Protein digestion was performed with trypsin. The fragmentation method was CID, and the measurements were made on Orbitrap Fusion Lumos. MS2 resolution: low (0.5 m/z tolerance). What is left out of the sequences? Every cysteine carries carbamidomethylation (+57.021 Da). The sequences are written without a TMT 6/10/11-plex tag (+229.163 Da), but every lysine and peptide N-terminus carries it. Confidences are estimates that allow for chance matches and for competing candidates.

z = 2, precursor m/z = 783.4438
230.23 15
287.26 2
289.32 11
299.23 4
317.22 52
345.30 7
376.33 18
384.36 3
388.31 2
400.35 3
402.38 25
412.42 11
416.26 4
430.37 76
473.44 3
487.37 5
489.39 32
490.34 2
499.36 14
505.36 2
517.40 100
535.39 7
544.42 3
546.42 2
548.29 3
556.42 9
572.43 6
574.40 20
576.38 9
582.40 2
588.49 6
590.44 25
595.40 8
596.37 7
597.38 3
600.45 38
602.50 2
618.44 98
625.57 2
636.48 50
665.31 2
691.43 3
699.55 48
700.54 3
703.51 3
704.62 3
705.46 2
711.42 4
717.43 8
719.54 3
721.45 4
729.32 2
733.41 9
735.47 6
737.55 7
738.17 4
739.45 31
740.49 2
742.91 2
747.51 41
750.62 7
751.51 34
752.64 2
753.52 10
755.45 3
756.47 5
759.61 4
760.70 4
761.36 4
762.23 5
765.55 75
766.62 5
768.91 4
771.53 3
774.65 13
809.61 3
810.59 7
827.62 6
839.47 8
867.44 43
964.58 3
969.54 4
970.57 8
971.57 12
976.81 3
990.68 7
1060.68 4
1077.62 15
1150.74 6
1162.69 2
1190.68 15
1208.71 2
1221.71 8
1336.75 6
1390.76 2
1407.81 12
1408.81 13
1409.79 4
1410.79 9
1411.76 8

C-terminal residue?
K (lysine).

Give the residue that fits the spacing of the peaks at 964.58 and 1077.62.
The separation is 113.04, consistent with leucine or isoleucine (L/I) at residue mass 113.08.

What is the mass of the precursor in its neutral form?
The calculation (m/z − 1.00728) × 2 returns 1564.873 Da.

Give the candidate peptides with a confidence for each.
DACYQPIIK
Est. probability: 0.99

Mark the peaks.
317.22 is a1; 345.30 is b1; 376.33 is y1; 388.31 is a2; 416.26 is b2; 489.39 is y2; 490.34 is y2 iso1; 548.29 is a3; 576.38 is b3; 602.50 is y3; 699.55 is y4; 700.54 is y4 iso1; 711.42 is a4; 721.45 is b4-H2O; 739.45 is b4; 740.49 is b4 iso1; 774.65 is p-H2O++; 809.61 is y5-H2O; 810.59 is y5-NH3; 827.62 is y5; 839.47 is a5; 867.44 is b5; 964.58 is b6; 990.68 is y6; 1077.62 is b7; 1150.74 is y7; 1162.69 is a8; 1190.68 is b8; 1221.71 is y8

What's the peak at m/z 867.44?
You are looking at b5 at m/z 867.44, which corresponds to the first 5 residues (DACYQ), charge 1+.

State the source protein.
Carnosine N-methyltransferase (CARNMT1, Q8N4J0), residues 178 to 186.

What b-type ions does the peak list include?
b1, b2, b3, b4, b5, b6, b7 and b8.